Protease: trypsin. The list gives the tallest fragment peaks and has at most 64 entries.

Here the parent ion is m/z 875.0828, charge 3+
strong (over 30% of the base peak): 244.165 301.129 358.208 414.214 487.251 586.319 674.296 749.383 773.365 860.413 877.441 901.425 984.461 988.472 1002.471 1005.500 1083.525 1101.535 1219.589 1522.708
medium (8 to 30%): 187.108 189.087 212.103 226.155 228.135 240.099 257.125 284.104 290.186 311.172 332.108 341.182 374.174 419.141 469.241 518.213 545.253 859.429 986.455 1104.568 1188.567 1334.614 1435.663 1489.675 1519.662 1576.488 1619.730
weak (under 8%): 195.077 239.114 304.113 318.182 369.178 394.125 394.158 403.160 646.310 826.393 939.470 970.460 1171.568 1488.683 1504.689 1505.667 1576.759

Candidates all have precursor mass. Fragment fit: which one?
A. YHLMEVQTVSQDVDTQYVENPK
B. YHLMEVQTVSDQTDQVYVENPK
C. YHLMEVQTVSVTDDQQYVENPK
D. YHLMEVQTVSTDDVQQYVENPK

D
Count of matched b and y ions: 17 for A, 16 for B, 18 for C and 22 for D.

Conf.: confident
What each peak is:
- b6+, 773.365
- y8+, 1005.500
- b8-H2O+, 984.461
- y2+, 244.165
- y6+, 749.383
- b7+, 901.425
- b5+, 674.296
- y7+, 877.441
- y5+, 586.319
- b9+, 1101.535
- b8+, 1002.471
- b2+, 301.129
- b3+, 414.214
- b9-H2O+, 1083.525
- y8-NH3+, 988.472
- y4+, 487.251
- y3+, 358.208
- y13+, 1522.708
- y10+, 1219.589
- y7-NH3+, 860.413
- int STDD, 419.141
- y11+, 1334.614
- y12+, 1435.663
- int NP, 212.103
- b13+, 1519.662
- y3-NH3+, 341.182
- y2-H2O+, 226.155
- int ST, 189.087
- int TDD, 332.108
- int LME, 374.174
- y7-H2O+, 859.429
- y9+, 1104.568
- b4+, 545.253
- int VS, 187.108
- y4-H2O+, 469.241
- int VQ, 228.135
- b10+, 1188.567
- int QQ, 257.125
- int STD, 304.113
- y13-NH3+, 1505.667
- y13-H2O+, 1504.689